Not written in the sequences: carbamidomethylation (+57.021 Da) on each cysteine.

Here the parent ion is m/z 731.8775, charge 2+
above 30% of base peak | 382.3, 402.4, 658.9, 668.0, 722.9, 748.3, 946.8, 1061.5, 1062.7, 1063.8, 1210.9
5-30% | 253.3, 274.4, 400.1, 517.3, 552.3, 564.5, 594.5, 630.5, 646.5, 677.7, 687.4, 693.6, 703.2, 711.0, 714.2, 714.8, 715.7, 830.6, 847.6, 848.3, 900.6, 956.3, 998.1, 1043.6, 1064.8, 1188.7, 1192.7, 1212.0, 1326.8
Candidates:
1. HDFYNAVVDVRK | 99%
Modifications: none | Mass error: +2.7 ppm | Backbone bonds with an ion: 9 of 11 | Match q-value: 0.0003 | Measured neutral mass: 1461.740 Da
Annotation:
b2+ 253.3
b3-H2O+ 382.3
b3+ 400.1
y3+ 402.4
y4+ 517.3
b11++ 658.9
b5+ 677.7
prec-H2O++ 722.9
b6+ 748.3
b7-NH3+ 830.6
b7+ 847.6
y8+ 900.6
b8+ 946.8
b9-H2O+ 1043.6
b9+ 1061.5
b9+ isotope 1062.7
y9+ 1063.8
y9+ isotope 1064.8
y10-H2O+ 1192.7
y10+ 1210.9
y10+ isotope 1212.0

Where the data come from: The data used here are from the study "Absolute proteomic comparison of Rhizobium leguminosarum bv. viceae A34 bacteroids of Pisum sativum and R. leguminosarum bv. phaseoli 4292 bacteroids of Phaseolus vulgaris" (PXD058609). Bacteroid proteomes of near isogenic Rhizobium leguminosarum strains were compared between pea nodules (bv. viciae A34) and common bean nodules (bv. phaseoli 4292). Absolute protein abundance was measured with a Hi3 spike-in standard, using three biological replicates each run three times. Cleaved with trypsin. Acquired on LTQ Orbitrap with CID. MS2 resolution: low (0.5 m/z tolerance).